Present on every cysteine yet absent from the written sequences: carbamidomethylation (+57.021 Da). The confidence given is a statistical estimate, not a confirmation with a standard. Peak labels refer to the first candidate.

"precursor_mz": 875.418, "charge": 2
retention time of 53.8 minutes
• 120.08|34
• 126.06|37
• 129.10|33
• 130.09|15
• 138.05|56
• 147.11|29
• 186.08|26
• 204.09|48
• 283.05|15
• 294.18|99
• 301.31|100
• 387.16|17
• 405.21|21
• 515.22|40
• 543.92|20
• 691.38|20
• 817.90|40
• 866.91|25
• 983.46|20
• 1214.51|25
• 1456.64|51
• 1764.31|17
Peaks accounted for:
147.11	y1
294.18	y2
817.90	y14(2+)
387.16	b3
515.22	b4
983.46	b9
1214.51	b11
1456.64	b13
129.10	y1-H2O
130.09	y1-NH3
405.21	y3-H2O
866.91	p-NH3(2+)
120.08	immonium F
Sequences that fit:
1. DRDQPNVSAACLEFK: secure, 99%
Molecular formula: C73H116N22O26S | Monoisotopic mass: 1748.8152 Da | Backbone bonds with an ion: 7 of 14 | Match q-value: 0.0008 | Source protein: Cartilage intermediate layer protein 1 (CILP, O75339) | Location: 995-1009 | Species: Homo sapiens | Neutral mass: 1748.821 Da

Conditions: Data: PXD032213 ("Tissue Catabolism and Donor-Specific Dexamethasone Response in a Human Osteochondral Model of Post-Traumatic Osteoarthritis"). Sample origin: Homo sapiens. The peptides come from proteins digested with trypsin. Data were collected with HCD fragmentation on Q Exactive HF-X.